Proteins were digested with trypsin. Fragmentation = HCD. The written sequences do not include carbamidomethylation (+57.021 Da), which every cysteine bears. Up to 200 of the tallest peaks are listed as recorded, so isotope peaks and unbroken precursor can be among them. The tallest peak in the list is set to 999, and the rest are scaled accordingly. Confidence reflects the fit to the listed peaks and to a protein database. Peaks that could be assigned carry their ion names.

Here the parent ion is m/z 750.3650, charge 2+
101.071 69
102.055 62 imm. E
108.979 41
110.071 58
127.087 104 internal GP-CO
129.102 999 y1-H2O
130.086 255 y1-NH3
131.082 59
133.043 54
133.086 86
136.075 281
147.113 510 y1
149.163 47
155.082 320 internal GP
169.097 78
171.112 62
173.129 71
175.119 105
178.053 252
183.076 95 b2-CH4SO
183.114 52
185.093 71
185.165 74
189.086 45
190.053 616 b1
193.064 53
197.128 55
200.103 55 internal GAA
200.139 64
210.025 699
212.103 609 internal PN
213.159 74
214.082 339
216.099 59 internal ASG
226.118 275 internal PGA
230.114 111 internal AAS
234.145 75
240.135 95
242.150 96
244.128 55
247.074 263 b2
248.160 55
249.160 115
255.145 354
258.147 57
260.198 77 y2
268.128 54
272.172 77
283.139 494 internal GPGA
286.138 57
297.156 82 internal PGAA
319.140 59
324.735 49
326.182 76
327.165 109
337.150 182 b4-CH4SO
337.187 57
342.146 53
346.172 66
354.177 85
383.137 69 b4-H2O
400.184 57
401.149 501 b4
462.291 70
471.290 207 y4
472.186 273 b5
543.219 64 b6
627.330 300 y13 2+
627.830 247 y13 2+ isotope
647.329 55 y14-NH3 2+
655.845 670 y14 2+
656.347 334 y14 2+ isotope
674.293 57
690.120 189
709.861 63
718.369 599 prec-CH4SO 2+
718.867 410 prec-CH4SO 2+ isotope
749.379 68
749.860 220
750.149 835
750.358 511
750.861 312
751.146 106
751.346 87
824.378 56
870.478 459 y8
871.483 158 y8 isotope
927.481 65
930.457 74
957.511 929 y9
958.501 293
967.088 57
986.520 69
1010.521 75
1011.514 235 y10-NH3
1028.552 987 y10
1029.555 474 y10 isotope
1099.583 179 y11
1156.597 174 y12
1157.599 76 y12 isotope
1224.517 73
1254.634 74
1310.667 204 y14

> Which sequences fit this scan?
#1 (ac)-M(ox)GPGAASGGERPNLK	high, 99%

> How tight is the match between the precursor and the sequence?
-2.9 ppm, based on a calculated m/z of 750.3672.

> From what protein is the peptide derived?
Ras-related protein Rab-1B (RAB1B, Q9H0U4), residues 173 to 187 (shared; other genes: 1).

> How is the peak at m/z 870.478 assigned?
m/z 870.478 = y8; the last 8 residues (GGERPNLK), charge 1+.

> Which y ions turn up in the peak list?
y1, y2, y4, y8, y9, y10, y11, y12, y13 and y14.